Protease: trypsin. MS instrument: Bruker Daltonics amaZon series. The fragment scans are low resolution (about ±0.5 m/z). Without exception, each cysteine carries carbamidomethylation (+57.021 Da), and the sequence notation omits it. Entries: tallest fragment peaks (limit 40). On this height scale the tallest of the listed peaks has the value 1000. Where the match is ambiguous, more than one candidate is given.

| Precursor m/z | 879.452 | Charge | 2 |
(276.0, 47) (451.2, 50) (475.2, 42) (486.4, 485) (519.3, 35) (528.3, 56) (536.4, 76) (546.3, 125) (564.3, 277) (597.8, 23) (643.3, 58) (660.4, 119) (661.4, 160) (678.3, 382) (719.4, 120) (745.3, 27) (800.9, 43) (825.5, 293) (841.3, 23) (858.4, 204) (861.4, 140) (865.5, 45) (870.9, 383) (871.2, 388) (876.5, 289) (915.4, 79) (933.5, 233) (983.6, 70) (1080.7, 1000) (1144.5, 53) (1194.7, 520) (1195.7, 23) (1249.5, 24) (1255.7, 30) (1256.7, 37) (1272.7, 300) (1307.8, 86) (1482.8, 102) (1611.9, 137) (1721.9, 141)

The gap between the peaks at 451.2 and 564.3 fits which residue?
A residue mass of 113.1, that of leucine or isoleucine (L/I), matches the observed gap of 113.1.

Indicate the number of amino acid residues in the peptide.
Peptide length = 16 residues.

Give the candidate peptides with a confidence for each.
ASYEINPTGPNQPIEK (firm, 99%)

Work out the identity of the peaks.
b4+ = 451.2 | y4+ = 486.4 | a5+ = 536.4 | b5-H2O+ = 546.3 | b5+ = 564.3 | y11++ = 597.8 | b6-H2O+ = 660.4 | b6-NH3+ = 661.4 | b6+ = 678.3 | y7+ = 825.5 | b8-H2O+ = 858.4 | y8-NH3+ = 865.5 | p-H2O++ = 870.9 | b8+ = 876.5 | b9-H2O+ = 915.4 | b9+ = 933.5 | y9+ = 983.6 | y10+ = 1080.7 | b11+ = 1144.5 | y11+ = 1194.7 | y11+ isotope = 1195.7 | b12-NH3+ = 1255.7 | b12+ = 1272.7 | y12+ = 1307.8 | b14+ = 1482.8 | b15+ = 1611.9

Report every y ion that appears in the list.
y4, y7, y9, y10, y11 and y12.